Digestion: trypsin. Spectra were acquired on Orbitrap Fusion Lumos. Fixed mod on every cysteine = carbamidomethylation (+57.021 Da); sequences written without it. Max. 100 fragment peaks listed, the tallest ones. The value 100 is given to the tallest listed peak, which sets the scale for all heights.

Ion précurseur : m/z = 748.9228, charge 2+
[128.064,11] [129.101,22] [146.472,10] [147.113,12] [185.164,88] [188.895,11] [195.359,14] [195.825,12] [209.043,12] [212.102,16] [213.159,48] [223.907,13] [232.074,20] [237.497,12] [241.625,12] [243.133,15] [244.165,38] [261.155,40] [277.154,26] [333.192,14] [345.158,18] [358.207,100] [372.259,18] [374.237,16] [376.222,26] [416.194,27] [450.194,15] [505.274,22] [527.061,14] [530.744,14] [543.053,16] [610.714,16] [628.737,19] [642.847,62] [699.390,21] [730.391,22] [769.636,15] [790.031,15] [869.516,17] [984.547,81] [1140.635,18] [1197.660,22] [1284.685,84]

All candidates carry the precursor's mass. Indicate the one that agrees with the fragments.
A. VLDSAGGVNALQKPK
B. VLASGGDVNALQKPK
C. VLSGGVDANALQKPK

C, sequence VLSGGVDANALQKPK. Totals of matched b and y ions: 7 for A, 7 for B and 11 for C.

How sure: high
Peak annotations:
m/z 129.101: y(1)-H2O
m/z 147.113: y(1)
m/z 185.164: a(2)
m/z 213.159: b(2)
m/z 244.165: y(2)
m/z 372.259: y(3)
m/z 642.847: y(13)++
m/z 699.390: y(14)++
m/z 869.516: y(8)
m/z 984.547: y(9)
m/z 1140.635: y(11)
m/z 1197.660: y(12)
m/z 1284.685: y(13)